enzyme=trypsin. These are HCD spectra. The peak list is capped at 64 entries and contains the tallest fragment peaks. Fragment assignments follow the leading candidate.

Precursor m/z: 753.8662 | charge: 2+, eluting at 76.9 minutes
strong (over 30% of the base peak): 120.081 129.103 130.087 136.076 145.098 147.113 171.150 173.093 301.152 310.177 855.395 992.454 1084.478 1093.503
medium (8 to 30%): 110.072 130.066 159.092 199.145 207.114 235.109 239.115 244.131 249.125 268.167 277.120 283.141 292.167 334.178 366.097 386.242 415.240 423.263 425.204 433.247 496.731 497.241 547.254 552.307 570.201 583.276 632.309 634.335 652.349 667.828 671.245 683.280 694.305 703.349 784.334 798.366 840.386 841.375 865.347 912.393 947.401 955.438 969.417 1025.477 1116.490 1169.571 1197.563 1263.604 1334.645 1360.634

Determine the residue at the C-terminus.
K, lysine.

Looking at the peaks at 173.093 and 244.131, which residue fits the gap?
The observed gap, 71.038, agrees with the residue mass of alanine (A), 71.037.

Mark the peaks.
147.113 = y1, 310.177 = y2, 423.263 = y3, 552.307 = y4, 798.366 = y6, 855.395 = y7, 992.454 = y8, 496.731 = y8^2, 1093.503 = y9, 547.254 = y9^2, 1263.604 = y11, 632.309 = y11^2, 1334.645 = y12, 667.828 = y12^2, 703.349 = y13^2, 173.093 = b2, 244.131 = b3, 301.152 = b4, 652.349 = b7, 955.438 = b10, 1084.478 = b11, 1197.563 = b12, 1360.634 = b13, 129.103 = y1-H2O, 130.087 = y1-NH3, 292.167 = y2-H2O, 283.141 = b4-H2O, 634.335 = b7-H2O, 145.098 = a2, 1169.571 = a12, 239.115 = int. TH, 110.072 = imm H, 136.076 = imm Y

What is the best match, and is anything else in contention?
TAAGITHGMDELYK
P(correct): 0.99

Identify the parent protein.
Green fluorescent protein (GFP, P42212, Aequorea victoria), residues 225 to 238.

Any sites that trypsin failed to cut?
Zero missed sites.